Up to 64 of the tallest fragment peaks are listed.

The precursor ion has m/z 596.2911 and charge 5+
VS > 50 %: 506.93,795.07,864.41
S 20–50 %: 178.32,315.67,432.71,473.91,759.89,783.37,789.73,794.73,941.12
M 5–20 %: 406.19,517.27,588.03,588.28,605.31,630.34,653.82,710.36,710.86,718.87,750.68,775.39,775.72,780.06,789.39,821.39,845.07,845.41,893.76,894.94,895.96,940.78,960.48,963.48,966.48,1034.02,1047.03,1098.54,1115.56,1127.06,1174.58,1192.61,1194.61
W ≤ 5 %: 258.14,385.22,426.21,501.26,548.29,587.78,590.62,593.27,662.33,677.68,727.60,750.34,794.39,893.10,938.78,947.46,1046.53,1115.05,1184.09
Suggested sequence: FHEAQDGFAIHGINHAGVTMDVPAMVGR - fairly high, 90%
Monoisotopic mass: 2976.4123 Da | Precursor error: +2.3 ppm | Intensity explained: 29% | Backbone bonds with an ion: 7 of 27 | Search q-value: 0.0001 | Neutral mass: 2976.419 Da | Stretches of unproven order: E3-D21, M25-G27
Matched peaks:
int GVT	258.14
y6^2	315.67
z5	517.27
y6	630.34
b21^3	750.34
b21^3 M+1	750.68
b22^3	783.37
c23^3	821.39
c24^3	845.07
c24^3 M+1	845.41
b16-18^2	864.41
z26^3	893.10
z27^3	938.78
c27^3	940.78
c27^3 M+1	941.12

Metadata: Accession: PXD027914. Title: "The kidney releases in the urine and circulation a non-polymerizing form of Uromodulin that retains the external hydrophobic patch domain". The sample: organism: Homo sapiens; method: Orbitrap Fusion Lumos, trypsin digest, EThcD. Proteins were proteolysed with trypsin. Dissociation method: EThcD.